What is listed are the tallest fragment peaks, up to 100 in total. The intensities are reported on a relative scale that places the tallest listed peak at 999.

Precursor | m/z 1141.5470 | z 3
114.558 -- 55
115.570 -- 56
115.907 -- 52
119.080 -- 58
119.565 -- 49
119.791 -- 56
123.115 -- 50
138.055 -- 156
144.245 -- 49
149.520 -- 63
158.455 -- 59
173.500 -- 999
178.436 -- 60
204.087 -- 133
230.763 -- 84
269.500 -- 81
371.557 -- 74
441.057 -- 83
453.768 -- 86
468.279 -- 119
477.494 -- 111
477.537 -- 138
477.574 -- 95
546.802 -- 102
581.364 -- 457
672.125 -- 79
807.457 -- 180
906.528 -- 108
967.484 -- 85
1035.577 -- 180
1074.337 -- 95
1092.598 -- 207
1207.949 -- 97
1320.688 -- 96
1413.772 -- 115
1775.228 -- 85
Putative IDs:
1. (tmtpro)-YIPEVEGVEQVMDDDESDEK(tmtpro)EANSS (90%)
Modified residues: a TMTpro tag on the N-terminus and a TMTpro tag on K20 | Elemental formula: C131[13C]14H226N30[15N]4O58S | Precursor error: +9.9 ppm | Matched intensity: 29% | Bond coverage: 7 of 24 | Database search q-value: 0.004 | Source protein: NFU1 iron-sulfur cluster scaffold homolog, mitochondrial (Nfu1, Q9QZ23) | Protein positions: 231-255 | Observed mass: 3421.619 Da | Order not shown by the fragments: P3-E4, V8-E9, Q10-S25
Labelled peaks: b1 at 468.279, b2 at 581.364, b4 at 807.457, b5 at 906.528, b6 at 1035.577, b7 at 1092.598, b9 at 1320.688

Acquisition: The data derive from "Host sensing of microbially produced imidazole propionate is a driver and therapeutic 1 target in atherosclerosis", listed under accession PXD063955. In terms of species, the sample is from Mus musculus. The peptides result from digestion with trypsin. MS/MS on Orbitrap Fusion, fragmentation by HCD.